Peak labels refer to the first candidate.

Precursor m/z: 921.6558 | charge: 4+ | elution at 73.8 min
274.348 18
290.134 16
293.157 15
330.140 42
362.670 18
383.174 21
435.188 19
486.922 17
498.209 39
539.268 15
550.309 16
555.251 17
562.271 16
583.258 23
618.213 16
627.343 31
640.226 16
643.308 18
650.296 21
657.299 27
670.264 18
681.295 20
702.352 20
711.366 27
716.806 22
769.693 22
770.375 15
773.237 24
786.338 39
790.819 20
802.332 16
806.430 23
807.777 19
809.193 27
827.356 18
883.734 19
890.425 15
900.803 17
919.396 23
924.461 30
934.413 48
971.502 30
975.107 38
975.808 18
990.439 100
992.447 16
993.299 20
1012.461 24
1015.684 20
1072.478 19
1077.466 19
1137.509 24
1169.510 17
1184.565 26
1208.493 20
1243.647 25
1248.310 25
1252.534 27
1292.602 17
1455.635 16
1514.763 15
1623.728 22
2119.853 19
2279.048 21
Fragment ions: y_5 (657.30) | y_6 (786.34) | y_8 (990.44) | y_9 (1137.51) | y_10 (1252.53) | b_4 (330.14) | b_10 (827.36) | y_4-NH3 (583.26) | b_8-H2O (681.30) | b_13-NH3 (1077.47)
Interpretation: GSQGSQGPAGPP[Oxidation]GP[Oxidation]P[Oxidation]GPP[Oxidation]GPP[Oxidation]GVSGGGYDFGFEGDFYR
Confidence: long shot, 10%
Close rivals: GSQGSQGPAGPP[Oxidation]GPP[Oxidation]GP[Oxidation]P[Oxidation]GPP[Oxidation]GVSGGGYDFGFEGDFYR (long shot, 10%); GSQGSQGPAGPP[Oxidation]GPP[Oxidation]GPP[Oxidation]GP[Oxidation]P[Oxidation]GVSGGGYDFGFEGDFYR (long shot, 10%)
The fragments leave the site open.
Precursor neutral mass: 3682.594 Da

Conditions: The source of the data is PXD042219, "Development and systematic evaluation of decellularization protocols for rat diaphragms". The biological source of the sample is Rattus norvegicus. Protease used: trypsin. Instrument = impact II.